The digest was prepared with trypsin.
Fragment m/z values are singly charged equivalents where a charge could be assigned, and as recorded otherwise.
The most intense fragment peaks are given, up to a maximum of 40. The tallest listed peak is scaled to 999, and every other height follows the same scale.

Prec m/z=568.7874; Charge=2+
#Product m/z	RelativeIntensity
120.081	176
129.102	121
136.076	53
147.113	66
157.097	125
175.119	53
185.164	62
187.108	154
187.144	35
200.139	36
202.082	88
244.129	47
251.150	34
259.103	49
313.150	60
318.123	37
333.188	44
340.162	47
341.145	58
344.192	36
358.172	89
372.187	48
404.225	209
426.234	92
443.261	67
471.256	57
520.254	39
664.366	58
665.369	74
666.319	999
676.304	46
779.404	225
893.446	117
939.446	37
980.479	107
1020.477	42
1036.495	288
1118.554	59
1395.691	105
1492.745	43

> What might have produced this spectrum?
1. VGSNIFDAASR 0.99

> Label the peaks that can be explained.
  175.119 y1
  333.188 y3
  404.225 y4
  666.319 y6
  779.404 y7
  893.446 y8
  980.479 y9
  157.097 b2
  244.129 b3
  358.172 b4
  471.256 b5
  1020.477 y10-NH3
  340.162 b4-H2O
  341.145 b4-NH3
  129.102 a2
  443.261 a5
  202.082 SN internal
  259.103 GSN internal
  372.187 GSNI internal
  120.081 imm(F)

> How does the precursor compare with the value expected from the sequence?
With a calculated m/z of 568.7884, the error comes to -1.7 ppm.

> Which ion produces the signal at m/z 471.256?
m/z 471.256 is identified as b5, representing the first 5 residues (VGSNI), charge 1+.